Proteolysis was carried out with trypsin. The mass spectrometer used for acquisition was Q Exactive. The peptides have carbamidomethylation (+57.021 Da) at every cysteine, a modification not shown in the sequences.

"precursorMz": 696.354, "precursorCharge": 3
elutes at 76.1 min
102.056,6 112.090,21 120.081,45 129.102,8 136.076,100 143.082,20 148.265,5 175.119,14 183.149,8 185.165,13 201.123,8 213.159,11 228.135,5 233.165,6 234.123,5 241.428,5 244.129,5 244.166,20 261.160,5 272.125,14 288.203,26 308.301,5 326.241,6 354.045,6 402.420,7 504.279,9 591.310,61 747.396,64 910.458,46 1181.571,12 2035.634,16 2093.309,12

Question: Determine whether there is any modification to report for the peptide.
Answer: None.

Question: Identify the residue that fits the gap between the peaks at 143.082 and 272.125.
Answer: Subtraction gives 129.043, which matches the residue mass of glutamate (E) (129.043).

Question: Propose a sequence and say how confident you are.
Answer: AAEFLNFIGDVYGVSSEIR (prob. 0.99)

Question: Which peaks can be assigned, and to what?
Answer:
  102.056 Imm-E
  120.081 Imm-F
  136.076 Imm-Y
  143.082 b2
  175.119 y1
  228.135 int LN
  233.165 int FL-CO
  244.129 a3
  261.160 int FL
  272.125 b3
  288.203 y2
  504.279 y4
  591.310 y5
  747.396 y7
  910.458 y8
  1181.571 y11

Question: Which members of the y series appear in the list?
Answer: y1, y2, y4, y5, y7, y8 and y11.

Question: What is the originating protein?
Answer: ABC transporter ATP-binding protein (TPE_1557, S5ZN85, Treponema pedis), residues 93 to 111.